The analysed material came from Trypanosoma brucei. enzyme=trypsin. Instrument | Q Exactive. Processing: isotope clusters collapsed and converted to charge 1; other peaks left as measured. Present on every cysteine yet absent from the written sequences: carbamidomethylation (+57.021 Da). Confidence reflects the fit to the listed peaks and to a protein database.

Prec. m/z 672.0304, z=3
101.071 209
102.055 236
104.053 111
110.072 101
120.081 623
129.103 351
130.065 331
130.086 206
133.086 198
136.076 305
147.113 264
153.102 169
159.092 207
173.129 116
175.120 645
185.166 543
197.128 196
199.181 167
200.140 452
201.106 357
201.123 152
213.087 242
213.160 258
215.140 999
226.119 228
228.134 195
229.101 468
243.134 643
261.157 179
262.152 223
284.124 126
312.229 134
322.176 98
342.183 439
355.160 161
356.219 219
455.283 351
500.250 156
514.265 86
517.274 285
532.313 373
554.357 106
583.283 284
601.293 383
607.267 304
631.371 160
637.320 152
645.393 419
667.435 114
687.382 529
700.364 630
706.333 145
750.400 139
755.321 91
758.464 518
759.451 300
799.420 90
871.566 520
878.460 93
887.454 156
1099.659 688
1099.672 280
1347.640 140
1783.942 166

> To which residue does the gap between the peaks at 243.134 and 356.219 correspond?
Gap of 113.085 observed, consistent with residue mass 113.084 for leucine or isoleucine (L/I).

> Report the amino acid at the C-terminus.
It is lysine (K).

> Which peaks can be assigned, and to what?
imm(Q) at 101.071, imm(E) at 102.055, imm(M) at 104.053, y1-H2O at 129.103, y1-NH3 at 130.086, y1 at 147.113, a2 at 215.140, b2 at 243.134, b3 at 356.219, b4 at 455.283, b5 at 554.357, y5 at 637.320, b6 at 667.435, y6 at 750.400, y7 at 878.460, y12 at 1347.640

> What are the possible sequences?
1. LELVVLPDAADQLM[+15.9949]LTEK | 99%

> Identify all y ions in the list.
y1, y5, y6, y7 and y12.

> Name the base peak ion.
m/z 215.140 is labelled a2, which refers to the first 2 residues (LE), charge 1+, minus CO.

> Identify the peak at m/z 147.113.
m/z: 147.113 | Ion: y1 | Description: the last residue (K), charge 1+